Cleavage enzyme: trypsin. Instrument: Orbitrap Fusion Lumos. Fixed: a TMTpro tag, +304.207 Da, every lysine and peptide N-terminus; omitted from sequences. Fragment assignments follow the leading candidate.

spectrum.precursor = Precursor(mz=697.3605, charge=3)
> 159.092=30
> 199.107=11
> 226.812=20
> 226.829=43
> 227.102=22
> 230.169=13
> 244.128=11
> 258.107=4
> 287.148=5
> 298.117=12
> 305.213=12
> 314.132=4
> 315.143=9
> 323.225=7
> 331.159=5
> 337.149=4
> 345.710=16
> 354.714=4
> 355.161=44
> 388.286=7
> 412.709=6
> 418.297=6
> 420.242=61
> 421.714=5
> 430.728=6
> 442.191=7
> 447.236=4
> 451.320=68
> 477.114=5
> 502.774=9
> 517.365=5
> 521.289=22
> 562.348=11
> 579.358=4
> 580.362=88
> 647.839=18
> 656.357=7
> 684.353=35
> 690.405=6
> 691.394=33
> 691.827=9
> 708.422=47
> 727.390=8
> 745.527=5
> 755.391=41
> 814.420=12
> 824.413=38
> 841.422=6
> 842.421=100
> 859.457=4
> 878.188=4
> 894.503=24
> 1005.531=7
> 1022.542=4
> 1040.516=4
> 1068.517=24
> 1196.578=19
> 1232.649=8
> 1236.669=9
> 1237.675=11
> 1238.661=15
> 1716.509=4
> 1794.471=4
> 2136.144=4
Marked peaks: {"159.092": "immonium W", "199.107": "internal PE-CO", "227.102": "internal PE", "258.107": "internal EQ", "305.213": "intact tag", "315.143": "internal QW", "337.149": "internal PEQ-H2O", "345.710": "y3-H2O++", "354.714": "y3++", "355.161": "internal PEQ", "420.242": "b1", "442.191": "internal SPEQ", "451.320": "y1", "502.774": "y5-H2O++", "521.289": "b2", "562.348": "y2-H2O", "580.362": "y2", "656.357": "a3", "684.353": "b3", "690.405": "y3-H2O", "691.394": "y3-NH3", "708.422": "y3", "727.390": "a4", "755.391": "b4", "824.413": "b5-H2O", "842.421": "b5", "894.503": "y4", "1005.531": "y5-NH3", "1040.516": "a7", "1068.517": "b7", "1196.578": "b8"}
Call: N[Deamidated]TYASPEQWQEK
Certainty: 0.99
Close rivals: none close
PTMs: deamidation on N1
Elemental formula: C81[13C]14H142N18[15N]4O30
Monoisotopic mass: 2089.0613 Da
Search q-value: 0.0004
Neutral mass: 2089.060 Da
Order not shown by the fragments: P6-E7